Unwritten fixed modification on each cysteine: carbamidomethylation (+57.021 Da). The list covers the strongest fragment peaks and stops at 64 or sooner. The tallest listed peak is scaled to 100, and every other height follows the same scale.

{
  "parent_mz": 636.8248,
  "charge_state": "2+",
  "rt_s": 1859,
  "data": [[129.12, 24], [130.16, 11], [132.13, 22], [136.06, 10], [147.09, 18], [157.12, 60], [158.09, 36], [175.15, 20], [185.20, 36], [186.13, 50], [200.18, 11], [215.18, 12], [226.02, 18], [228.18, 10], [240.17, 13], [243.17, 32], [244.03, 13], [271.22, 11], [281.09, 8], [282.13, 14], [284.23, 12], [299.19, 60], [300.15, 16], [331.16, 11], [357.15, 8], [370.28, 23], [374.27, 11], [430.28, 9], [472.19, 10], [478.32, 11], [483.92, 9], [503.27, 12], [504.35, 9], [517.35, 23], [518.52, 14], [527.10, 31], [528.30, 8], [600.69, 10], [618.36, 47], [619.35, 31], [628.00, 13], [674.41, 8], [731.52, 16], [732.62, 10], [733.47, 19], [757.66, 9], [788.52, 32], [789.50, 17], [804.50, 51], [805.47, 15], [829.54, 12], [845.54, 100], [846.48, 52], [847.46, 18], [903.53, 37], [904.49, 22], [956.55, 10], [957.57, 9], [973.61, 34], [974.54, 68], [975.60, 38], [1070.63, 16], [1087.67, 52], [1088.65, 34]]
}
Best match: NALAVADDENLK
Conf.: very high, 99%
Chemical formula: C53H89N15O21
Monoisotopic mass: 1271.6357 Da
Matched intensity: 43%
Bond coverage: 9 of 11
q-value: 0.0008
Protein's organism: Exaiptasia diaphana
Annotation:
974.54 → y(9)
299.19 → b(3)
1087.67 → y(10)
804.50 → y(7)
186.13 → b(2)
618.36 → y(5)
975.60 → y(9) M+1
903.53 → y(8)
1088.65 → y(10) M+1
129.12 → y(1)-H2O
370.28 → b(4)
904.49 → y(8) M+1
733.47 → y(6)
147.09 → y(1)
1070.63 → y(10)-NH3
805.47 → y(7) M+1
282.13 → b(3)-NH3
628.00 → prec-H2O^2
503.27 → y(4)
374.27 → y(3)
271.22 → a(3)
956.55 → y(9)-H2O

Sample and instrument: Biological source: Exaiptasia diaphana. Conditions of this sample: material: host tissue fraction (symbionts removed). Protein digestion was performed with trypsin. These are HCD spectra acquired on Orbitrap Fusion Lumos. Fragment masses are of low resolution, good to about 0.5 m/z.